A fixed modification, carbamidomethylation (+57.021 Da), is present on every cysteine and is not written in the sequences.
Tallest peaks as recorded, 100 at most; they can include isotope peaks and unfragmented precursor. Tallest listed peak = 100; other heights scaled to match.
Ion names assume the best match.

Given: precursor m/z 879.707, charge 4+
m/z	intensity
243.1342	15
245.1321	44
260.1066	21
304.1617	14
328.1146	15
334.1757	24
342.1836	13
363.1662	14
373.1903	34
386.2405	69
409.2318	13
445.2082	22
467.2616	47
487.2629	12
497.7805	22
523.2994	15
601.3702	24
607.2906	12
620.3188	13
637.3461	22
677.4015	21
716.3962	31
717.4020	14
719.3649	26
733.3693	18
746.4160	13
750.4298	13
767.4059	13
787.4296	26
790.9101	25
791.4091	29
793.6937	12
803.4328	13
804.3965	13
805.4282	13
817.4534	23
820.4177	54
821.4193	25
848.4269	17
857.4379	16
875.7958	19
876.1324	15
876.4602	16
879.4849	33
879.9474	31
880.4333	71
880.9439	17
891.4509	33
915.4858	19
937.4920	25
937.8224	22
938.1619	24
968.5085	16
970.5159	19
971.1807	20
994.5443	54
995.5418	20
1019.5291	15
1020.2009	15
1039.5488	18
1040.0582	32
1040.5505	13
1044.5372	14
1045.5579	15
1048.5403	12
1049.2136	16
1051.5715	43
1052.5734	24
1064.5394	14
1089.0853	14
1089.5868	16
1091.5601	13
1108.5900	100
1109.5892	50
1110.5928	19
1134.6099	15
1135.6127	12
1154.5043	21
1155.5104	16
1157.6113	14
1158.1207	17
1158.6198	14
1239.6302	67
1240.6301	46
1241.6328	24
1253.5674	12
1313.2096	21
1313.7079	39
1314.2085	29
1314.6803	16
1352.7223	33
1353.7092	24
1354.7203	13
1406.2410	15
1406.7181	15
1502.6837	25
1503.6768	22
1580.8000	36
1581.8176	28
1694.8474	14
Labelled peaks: 386.2405 (y4) | 523.2994 (y5) | 637.3461 (y6) | 750.4298 (y7) | 994.5443 (y9) | 497.7805 (y9^2+) | 1051.5715 (y10) | 1108.5900 (y11) | 1239.6302 (y12) | 620.3188 (y12^2+) | 1352.7223 (y13) | 1694.8474 (y16) | 1039.5488 (y20^2+) | 1089.0853 (y21^2+) | 1157.6113 (y22^2+) | 1313.2096 (y25^2+) | 875.7958 (y25^3+) | 937.4920 (y27^3+) | 970.5159 (y28^3+) | 1019.5291 (y29^3+) | 1048.5403 (y30^3+) | 245.1321 (b2) | 373.1903 (b3) | 607.2906 (b5) | 891.4509 (b8) | 1580.8000 (b15) | 790.9101 (b15^2+) | 968.5085 (b18^2+) | 1091.5601 (y11-NH3) | 260.1066 (int(MQ)) | 334.1757 (int(SFV)) | 342.1836 (int(PML)) | 363.1662 (int(QSF)) | 791.4091 (b15^2+ M+1) | 876.1324 (y25^3+ M+1) | 876.4602 (y25^3+ M+2) | 937.8224 (y27^3+ M+1) | 938.1619 (y27^3+ M+2) | 995.5418 (y9 M+1) | 1040.0582 (y20^2+ M+1) | 1052.5734 (y10 M+1) | 1089.5868 (y21^2+ M+1) | 1109.5892 (y11 M+1) | 1110.5928 (y11 M+2) | 1158.1207 (y22^2+ M+1) | 1158.6198 (y22^2+ M+2) | 1240.6301 (y12 M+1) | 1241.6328 (y12 M+2) | 1313.7079 (y25^2+ M+1) | 1314.2085 (y25^2+ M+2)
Sequences that fit:
#1 LMQSFVANPDVHVAALKNPMLMGGPFINHPAAK [0.99]
Mods: none
Formula: C159H251N43O41S3
Calculated mass: 3514.8040 Da
Explained intensity: 57%
Cleavages seen: 21 of 32
Source protein: Antibiotic biosynthesis protein (MXAN_3488, Q1D6P0)
Position in protein: 44-76

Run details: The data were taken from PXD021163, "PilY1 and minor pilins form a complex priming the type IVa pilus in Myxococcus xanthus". The sample under study is from Myxococcus xanthus DK 1622. Sample details: strain: DK1622 derivative. The protease used was trypsin. Instrument of acquisition: Q Exactive.